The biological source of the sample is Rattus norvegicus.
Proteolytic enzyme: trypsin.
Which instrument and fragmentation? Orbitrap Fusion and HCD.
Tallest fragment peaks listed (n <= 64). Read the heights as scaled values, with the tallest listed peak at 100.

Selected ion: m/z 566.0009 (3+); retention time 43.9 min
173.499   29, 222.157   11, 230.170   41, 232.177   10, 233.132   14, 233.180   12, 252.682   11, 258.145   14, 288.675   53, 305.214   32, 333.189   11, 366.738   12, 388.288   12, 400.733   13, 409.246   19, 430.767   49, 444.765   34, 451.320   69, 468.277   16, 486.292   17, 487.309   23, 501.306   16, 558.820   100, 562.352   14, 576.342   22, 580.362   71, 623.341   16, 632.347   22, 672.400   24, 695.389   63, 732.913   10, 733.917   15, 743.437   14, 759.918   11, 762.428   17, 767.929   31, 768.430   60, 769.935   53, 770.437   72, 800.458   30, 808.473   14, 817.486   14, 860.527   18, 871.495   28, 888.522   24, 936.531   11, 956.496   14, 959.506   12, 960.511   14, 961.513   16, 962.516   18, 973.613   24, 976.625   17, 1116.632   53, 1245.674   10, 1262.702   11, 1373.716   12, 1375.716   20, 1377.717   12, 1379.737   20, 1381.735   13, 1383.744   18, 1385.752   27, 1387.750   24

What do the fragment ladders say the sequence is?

Precursor m/z 566.0009, charge 3+, neutral mass 1694.981 Da.

Stepping through the y ions from the C-terminus, beginning from water plus a proton (19.018):
y1 451.320: +432.302 = K(+304.21)
y2 580.362: +129.042 = E
y3 695.389: +115.027 = D
y4 808.473: +113.084 = L/I
y? 936.531: +128.058 = a gap consistent with Q, or A + G
Beyond the last y ion, up to the whole peptide (MH+): 759.46 = an unassigned stretch

b ladder, starting at 1.007 for a proton, read from the N-terminus:
b2 576.342: +575.335 = a gap consistent with D + R, after taking off the terminal +304.21
b? 817.486: +241.144 = a gap consistent with L/I + Q
b? 888.522: +71.036 = A
b? 1116.632: +228.110 = a gap consistent with D + L/I, or E + V, or M + P
b? 1245.674: +129.042 = E
From the final b ion to the whole peptide (MH+ minus water): 432.30 = K(+304.21)

Across the two ladders, b 576.342 to the complement of y 936.531: 184.12 = a gap consistent with A + L/I
Across the two ladders, b 817.486 to the complement of y 936.531: 57.02 = G

From these steps alone: (575.335 Da)(184.12 Da)GALDEK[+304.2071]. Leu and Ile weigh the same, so both are written L.

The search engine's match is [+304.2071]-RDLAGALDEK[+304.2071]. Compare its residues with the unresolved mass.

575.335 = [+304.2071]-RD (calculated 575.335)
184.12 = LA (calculated 184.121)
Whole peptide: calculated 1694.981 Da, measured 1694.981.

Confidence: almost certain
What each peak is: [(288.675, "b2^2+"), (305.214, "tag ion"), (400.733, "b5-17^2+"), (409.246, "b5^2+"), (444.765, "b6^2+"), (451.320, "y1"), (501.306, "b7^2+"), (558.820, "b8^2+"), (562.352, "y2-18"), (576.342, "b2"), (580.362, "y2"), (623.341, "b9^2+"), (672.400, "b3-17"), (695.389, "y3"), (743.437, "b4-17"), (800.458, "b5-17"), (808.473, "y4"), (817.486, "b5"), (860.527, "a6"), (871.495, "b6-17"), (888.522, "b6"), (936.531, "y6"), (1116.632, "b8"), (1245.674, "b9")]